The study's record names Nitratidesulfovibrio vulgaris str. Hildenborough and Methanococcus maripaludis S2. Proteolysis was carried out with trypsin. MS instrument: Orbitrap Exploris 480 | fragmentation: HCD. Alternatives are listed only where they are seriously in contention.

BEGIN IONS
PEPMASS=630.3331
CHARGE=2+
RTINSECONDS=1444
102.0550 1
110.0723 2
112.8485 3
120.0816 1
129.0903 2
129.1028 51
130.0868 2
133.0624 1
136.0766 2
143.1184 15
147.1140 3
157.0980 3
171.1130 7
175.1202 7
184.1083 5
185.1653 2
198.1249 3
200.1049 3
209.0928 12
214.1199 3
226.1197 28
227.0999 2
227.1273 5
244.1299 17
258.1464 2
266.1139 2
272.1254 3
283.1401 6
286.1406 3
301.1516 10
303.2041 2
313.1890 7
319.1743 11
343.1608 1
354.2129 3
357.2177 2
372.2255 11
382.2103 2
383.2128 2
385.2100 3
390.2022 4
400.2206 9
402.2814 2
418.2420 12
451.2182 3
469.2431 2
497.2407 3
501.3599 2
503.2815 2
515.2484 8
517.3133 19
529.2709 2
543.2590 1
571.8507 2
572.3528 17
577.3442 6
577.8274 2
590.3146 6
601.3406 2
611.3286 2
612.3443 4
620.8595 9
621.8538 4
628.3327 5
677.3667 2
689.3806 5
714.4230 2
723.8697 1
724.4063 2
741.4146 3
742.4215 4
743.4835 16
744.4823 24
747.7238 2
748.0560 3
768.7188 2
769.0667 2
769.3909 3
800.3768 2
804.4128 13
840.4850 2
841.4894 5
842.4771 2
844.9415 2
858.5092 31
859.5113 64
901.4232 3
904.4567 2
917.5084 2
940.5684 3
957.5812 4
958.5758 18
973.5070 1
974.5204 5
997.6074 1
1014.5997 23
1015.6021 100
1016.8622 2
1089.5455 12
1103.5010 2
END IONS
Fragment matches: 147.1140 -> y1 +K; 390.2022 -> y3 +NE; 503.2815 -> y4 +I; 590.3146 -> y5 +S; 689.3806 -> y6 +V; 804.4128 -> y7 +D; 917.5084 -> y8 +I; 974.5204 -> y9 +G; 1089.5455 -> y10 +D; 171.1130 -> b2 +AV; 286.1406 -> b3 +D; 343.1608 -> b4 +G; 129.1028 -> y1-H2O; 130.0868 -> y1-NH3; 143.1184 -> a2; 258.1464 -> a3; 102.0550 -> immonium E
Suggested sequence: AVDGIDVSINEK
Confidence: strong
Not ruled out: -
PTMs: none; Intensity explained: 18%; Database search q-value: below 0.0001; Residues the ladder does not order: A1-V2, N10-E11
Probable co-eluting peptide: DKGVDLIVVGSR (2+), giving 175.1202 -> y1; 244.1299 -> b2; 301.1516 -> b3; 319.1743 -> y3; 400.2206 -> b4; 418.2420 -> y4; 515.2484 -> b5; 517.3133 -> y5; 628.3327 -> b6; 741.4146 -> b7; 743.4835 -> y7; 840.4850 -> b8; 858.5092 -> y8; 957.5812 -> y9; 1014.5997 -> y10